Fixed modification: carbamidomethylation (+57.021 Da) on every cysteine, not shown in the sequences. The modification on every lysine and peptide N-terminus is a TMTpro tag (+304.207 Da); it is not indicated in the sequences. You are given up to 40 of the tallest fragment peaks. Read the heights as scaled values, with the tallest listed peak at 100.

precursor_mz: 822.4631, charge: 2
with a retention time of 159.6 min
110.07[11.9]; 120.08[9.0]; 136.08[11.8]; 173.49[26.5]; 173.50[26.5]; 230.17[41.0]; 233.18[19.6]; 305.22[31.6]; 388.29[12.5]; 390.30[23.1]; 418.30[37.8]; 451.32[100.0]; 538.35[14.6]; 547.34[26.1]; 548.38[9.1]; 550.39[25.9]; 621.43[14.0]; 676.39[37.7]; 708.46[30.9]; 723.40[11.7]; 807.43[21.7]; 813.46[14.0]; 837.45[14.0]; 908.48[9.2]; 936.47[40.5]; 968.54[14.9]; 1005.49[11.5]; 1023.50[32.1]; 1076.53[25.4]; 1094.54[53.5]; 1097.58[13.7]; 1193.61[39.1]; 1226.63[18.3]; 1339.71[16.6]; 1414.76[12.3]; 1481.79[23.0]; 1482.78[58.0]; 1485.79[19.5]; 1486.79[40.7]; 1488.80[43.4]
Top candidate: LQ[Deamidated]EMESAVK
How sure: secure, 99%
Mods: deamidation on Q2
Elemental formula: C59[13C]14H124N12[15N]4O23S
Mass error: +1.2 ppm
Matched intensity: 60%
Bond coverage: 8 of 8
Protein's organism: Mus musculus
Order not fixed by the main ion series: none
Identified fragments: 451.32: y1; 1094.54: b7; 936.47: b5; 1193.61: b8; 418.30: b1; 676.39: b3; 1023.50: b6; 305.22: intact tag; 708.46: y4; 547.34: b2; 550.39: y2; 1076.53: b7-18; 390.30: a1; 807.43: b4; 1226.63: y8; 968.54: y6; 813.46: parent-18^2; 621.43: y3; 1097.58: y7; 1005.49: b6-18; 908.48: a5

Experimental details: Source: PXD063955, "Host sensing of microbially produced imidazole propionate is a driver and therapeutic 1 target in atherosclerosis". Sample origin: Mus musculus. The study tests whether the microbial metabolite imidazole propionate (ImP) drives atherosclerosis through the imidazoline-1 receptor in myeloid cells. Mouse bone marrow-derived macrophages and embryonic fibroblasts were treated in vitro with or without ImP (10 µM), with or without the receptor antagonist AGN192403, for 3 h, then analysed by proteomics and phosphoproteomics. Enzymatic digestion was performed using trypsin. The mass spectrometer used was Orbitrap Fusion, with HCD as the fragmentation method.